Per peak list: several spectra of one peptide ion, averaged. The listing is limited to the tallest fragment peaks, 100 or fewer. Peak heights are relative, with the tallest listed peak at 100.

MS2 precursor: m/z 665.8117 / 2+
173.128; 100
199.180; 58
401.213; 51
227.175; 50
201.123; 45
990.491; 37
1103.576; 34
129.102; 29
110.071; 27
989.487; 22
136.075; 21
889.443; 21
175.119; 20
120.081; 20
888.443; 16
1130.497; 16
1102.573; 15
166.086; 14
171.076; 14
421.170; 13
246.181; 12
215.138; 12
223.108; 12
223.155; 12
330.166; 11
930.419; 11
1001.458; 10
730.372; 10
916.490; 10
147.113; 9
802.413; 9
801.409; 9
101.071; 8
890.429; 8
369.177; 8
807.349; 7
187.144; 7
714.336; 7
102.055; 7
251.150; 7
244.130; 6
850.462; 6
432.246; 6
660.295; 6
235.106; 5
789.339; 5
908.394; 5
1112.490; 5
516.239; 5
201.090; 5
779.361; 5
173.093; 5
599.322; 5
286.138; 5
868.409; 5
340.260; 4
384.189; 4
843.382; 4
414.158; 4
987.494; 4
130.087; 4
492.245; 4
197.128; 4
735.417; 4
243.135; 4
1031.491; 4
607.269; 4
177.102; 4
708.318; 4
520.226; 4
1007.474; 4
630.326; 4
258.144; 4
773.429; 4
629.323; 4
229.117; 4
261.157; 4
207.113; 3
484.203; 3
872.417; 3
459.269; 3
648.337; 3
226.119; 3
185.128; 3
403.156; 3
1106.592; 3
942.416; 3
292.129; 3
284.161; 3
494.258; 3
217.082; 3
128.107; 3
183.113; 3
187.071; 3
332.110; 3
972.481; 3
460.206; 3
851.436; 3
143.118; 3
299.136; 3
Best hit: TVEASEDKFTGF [very strong, 99%]
Chemical formula: C59H87N13O22; Calculated monoisotopic mass: 1329.6089 Da; Matched intensity: 26%; Protein match: Peptide chain release factor RF3 (prfC, P0A7I4); Residues: 288-299
Peak annotations: 102.055 (imm. E); 120.081 (imm. F); 166.086 (y1); 173.128 (a2); 183.113 (b2-H2O); 201.123 (b2); 223.108 (y2); 330.166 (b3); 332.110 (SED internal); 460.206 (SEDK internal); 492.245 (DKFT internal); 599.322 (y5); 843.382 (y7); 930.419 (y8); 1001.458 (y9); 1007.474 (b9); 1112.490 (y10-H2O); 1130.497 (y10)

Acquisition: The analysed material came from Escherichia coli. Fragmented by HCD.